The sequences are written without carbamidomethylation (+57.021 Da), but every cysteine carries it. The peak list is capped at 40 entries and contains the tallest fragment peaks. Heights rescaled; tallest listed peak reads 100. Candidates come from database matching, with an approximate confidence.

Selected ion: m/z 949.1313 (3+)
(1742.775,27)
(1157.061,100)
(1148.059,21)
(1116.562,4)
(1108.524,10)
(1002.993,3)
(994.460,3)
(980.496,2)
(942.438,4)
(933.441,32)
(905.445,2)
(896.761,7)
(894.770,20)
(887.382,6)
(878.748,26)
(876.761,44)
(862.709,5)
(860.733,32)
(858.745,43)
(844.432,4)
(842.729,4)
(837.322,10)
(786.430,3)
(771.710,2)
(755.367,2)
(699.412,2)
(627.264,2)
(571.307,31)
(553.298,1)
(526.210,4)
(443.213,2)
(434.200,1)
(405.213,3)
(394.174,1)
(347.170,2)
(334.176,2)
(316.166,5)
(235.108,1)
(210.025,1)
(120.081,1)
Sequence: VSFAQPPDTDTPGFVEENKSKPPETK [90%]
PTMs: none
Monoisotopic mass: 2844.3818 Da
Precursor error: -3.4 ppm
Matched intensity: 40%
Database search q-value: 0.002
Taxon: Chlamydomonas reinhardtii
Precursor neutral mass: 2844.372 Da
Residues the ladder does not order: V1-F3, P7-K19, P22-K26
Fragment matches: 571.307 y(5), 699.412 y(6), 786.430 y(7), 1108.524 y(20)²⁺, 1157.061 y(21)²⁺, 334.176 b(3), 405.213 b(4), 553.298 y(5)-H2O, 1148.059 y(21)-H2O²⁺, 316.166 b(3)-H2O, 347.170 FAQ internal, 434.200 SFAQ internal, 526.210 PPDTD internal, 627.264 PPDTDT internal, 120.081 immonium F

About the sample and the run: The sample comes from Chlamydomonas reinhardtii. Conditions of this sample: material: isolated lipid droplets; treatment: nitrogen starvation; genotype: abhd1-1 knockout. The digesting enzyme was trypsin. The measurements were made on Q Exactive HF.